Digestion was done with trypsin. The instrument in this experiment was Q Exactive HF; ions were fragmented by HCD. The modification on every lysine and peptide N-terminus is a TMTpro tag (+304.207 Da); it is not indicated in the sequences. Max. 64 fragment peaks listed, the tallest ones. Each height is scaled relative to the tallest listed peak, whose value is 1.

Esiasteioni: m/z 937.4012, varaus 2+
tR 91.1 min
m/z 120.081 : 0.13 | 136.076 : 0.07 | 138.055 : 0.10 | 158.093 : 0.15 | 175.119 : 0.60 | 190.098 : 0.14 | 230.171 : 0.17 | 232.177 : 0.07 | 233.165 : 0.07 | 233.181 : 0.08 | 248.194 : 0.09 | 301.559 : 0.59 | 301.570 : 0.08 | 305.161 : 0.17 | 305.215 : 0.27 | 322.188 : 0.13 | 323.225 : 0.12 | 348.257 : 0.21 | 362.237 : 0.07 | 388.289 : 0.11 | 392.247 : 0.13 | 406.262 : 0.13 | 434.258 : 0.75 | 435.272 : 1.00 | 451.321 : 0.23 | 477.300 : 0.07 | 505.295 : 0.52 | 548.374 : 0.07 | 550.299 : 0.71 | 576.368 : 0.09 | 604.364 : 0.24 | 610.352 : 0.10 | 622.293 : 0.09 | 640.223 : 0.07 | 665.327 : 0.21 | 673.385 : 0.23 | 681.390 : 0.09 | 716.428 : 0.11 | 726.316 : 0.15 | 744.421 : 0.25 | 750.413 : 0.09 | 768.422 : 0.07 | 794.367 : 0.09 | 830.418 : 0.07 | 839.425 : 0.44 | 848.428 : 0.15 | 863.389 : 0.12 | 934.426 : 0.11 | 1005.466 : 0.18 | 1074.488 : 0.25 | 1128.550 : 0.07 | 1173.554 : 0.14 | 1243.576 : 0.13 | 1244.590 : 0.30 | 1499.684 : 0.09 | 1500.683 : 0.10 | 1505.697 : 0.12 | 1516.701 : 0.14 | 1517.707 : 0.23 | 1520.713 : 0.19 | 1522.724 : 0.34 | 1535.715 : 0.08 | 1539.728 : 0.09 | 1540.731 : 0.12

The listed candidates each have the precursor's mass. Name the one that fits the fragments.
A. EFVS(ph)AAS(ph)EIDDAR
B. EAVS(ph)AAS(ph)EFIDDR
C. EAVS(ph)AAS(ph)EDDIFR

Answer: C

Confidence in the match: high
Marked peaks:
imm(F)	120.081
y1-NH3	158.093
y1	175.119
y2-NH3	305.161
tag ion	305.215
y2	322.188
a1	406.262
b1	434.258
y3	435.272
a2	477.300
b2	505.295
y4	550.299
a3	576.368
b3	604.364
y5	665.327
b4-H3PO4	673.385
b5-H3PO4	744.421
y6	794.367
y7-H3PO4	863.389
y8-H3PO4	934.426
y9-H3PO4	1005.466